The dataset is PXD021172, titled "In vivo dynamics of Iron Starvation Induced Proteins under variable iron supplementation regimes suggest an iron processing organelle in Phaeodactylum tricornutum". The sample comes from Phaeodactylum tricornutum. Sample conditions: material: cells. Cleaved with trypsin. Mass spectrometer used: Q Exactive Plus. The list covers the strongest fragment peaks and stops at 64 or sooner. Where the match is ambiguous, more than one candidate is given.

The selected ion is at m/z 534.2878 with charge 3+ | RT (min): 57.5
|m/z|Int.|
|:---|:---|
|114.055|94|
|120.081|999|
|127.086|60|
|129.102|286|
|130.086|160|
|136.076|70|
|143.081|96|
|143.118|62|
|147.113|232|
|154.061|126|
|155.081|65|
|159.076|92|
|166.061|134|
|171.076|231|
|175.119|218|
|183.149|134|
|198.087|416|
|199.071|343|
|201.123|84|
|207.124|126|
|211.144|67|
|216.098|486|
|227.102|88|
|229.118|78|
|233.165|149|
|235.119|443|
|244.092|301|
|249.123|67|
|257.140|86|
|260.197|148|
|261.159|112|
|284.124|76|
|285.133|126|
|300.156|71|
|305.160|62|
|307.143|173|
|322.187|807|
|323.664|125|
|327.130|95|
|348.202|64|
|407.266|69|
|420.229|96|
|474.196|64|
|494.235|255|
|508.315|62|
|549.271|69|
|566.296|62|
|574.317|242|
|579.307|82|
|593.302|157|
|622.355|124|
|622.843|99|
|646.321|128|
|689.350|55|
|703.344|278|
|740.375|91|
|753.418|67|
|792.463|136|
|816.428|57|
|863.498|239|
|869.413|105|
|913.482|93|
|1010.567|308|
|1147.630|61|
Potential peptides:
1) (cam)-GELPHFAGINTFLK 50%
2) GE(cam)LPHFAGINTFLK 20%
Too few site-determining ions to place the modification firmly.
Measured neutral mass: 1599.842 Da
Interpreted peaks for the first candidate: y1+ +K at 147.113, y2+ +L at 260.197, y3+ +F at 407.266, y4+ +T at 508.315, y5+ +N at 622.355, y7+ +GI at 792.463, y8+ +A at 863.498, y9+ +F at 1010.567, y10+ +H at 1147.630, y10++ at 574.317, y11++ +P at 622.843, b2+ +(cam)-GE at 244.092, y1-H2O+ at 129.102, y1-NH3+ at 130.086, a2+ at 216.098, LPH internal at 348.202, imm(F) at 120.081